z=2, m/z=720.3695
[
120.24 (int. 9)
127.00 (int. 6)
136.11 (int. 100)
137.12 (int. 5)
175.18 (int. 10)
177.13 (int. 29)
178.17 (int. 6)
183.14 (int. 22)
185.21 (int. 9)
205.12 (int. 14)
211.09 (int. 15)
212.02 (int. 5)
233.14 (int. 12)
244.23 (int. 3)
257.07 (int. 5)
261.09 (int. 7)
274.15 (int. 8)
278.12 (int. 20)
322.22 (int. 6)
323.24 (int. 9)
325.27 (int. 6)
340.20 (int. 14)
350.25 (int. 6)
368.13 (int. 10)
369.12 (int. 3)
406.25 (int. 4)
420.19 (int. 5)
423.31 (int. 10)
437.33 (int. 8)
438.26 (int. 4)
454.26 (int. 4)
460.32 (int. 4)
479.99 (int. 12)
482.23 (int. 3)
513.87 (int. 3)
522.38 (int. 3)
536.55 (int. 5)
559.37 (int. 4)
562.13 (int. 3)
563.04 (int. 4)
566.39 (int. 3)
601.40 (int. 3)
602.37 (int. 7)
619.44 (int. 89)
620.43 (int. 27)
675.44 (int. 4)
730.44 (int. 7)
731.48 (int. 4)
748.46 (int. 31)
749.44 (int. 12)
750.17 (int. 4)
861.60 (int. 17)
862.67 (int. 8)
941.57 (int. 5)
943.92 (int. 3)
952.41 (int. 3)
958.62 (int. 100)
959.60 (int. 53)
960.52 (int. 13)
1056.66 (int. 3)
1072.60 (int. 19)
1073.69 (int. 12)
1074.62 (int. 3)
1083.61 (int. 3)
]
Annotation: 136.11 = immonium Y | 958.62 = y8 | 619.44 = y5 | 959.60 = y8 isotope | 748.46 = y6 | 177.13 = a2 | 620.43 = y5 isotope | 1072.60 = y9 | 861.60 = y7 | 340.20 = a3 | 205.12 = b2 | 749.44 = y6 isotope | 479.99 = y8^2 | 1073.69 = y9 isotope | 175.18 = y1 | 423.31 = y3 | 368.13 = b3 | 120.24 = immonium F | 862.67 = y7 isotope | 602.37 = y5-NH3 | 730.44 = y6-H2O | 350.25 = b3-H2O | 322.22 = y2 | 941.57 = y8-NH3 | 675.44 = b6-NH3 | 454.26 = a4 | 406.25 = y3-NH3 | 369.12 = b3 isotope | 482.23 = b4 | 601.40 = y5-H2O | 522.38 = y4
Sequences that fit:
1. GFYNPLEPVTFR [very high, 99%]
Elemental formula: C69H98N16O18
Calculated monoisotopic mass: 1438.7245 Da
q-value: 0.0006
Protein match: Uncharacterized protein (FOXG_13112, A0A0J9VU35)
Location: 299-310
Taxon: Fusarium oxysporum
Neutral mass: 1438.724 Da
Order not fixed by the main ion series: G1-F2

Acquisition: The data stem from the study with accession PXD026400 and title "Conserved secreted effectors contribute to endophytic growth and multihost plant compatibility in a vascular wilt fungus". Taxonomy: Fusarium oxysporum f. sp. lycopersici 4287. The study looks for fungal effectors (Early Root Compatibility effectors) that Fusarium oxysporum secretes during early growth on host and non-host plant roots. Secreted proteins were profiled by LC-MS/MS from apoplastic fluid of infected tomato roots or from fungal culture filtrate. Only one run, likely a culture filtrate sample, is included here. Recorded for this sample: strain: 4287; extract: secreted proteins, 3 kDa cutoff concentrate, in-gel trypsin digest. The digesting enzyme was trypsin. Measured on LTQ Orbitrap Elite. Fragments were measured at unit resolution, so match them within 0.5 m/z.